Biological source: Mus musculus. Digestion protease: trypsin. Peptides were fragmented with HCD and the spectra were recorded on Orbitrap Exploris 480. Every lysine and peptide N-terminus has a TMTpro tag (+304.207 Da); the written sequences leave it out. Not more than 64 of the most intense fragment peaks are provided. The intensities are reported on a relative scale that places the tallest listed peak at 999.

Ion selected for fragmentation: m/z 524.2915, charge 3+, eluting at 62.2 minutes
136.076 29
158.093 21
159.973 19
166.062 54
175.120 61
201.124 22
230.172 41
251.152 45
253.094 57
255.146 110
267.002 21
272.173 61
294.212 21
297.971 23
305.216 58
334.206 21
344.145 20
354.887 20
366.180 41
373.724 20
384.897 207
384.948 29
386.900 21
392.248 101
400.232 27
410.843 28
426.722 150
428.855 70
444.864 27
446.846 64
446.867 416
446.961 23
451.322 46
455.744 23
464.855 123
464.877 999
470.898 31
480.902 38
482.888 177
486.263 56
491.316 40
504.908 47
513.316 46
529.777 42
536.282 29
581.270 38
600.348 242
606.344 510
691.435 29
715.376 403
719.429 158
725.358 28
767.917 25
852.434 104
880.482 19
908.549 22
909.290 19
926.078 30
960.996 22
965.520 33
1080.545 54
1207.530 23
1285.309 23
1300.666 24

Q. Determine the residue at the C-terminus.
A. Arginine [R].

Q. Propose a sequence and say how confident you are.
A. SVDIHDSIQPR
Confidence: 99%

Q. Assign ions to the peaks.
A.
| m/z | ion |
|---|---|
| 158.093 | y1-NH3 |
| 175.120 | y1 |
| 201.124 | internal SI |
| 251.152 | internal IH |
| 253.094 | internal HD |
| 255.146 | y2-NH3 |
| 272.173 | y2 |
| 305.216 | tag ion |
| 366.180 | internal DIH |
| 392.248 | b1 |
| 400.232 | y3 |
| 426.722 | y7 2+ |
| 486.263 | b6 2+ |
| 491.316 | b2 |
| 513.316 | y4 |
| 529.777 | b7 2+ |
| 600.348 | y5 |
| 606.344 | b3 |
| 691.435 | a4 |
| 715.376 | y6 |
| 719.429 | b4 |
| 852.434 | y7 |
| 965.520 | y8 |
| 1080.545 | y9 |

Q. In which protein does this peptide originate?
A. Brefeldin A-inhibited guanine nucleotide-exchange protein 1 (Arfgef1, G3X9K3), residues 1566 to 1576.

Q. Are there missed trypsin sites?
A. It has none.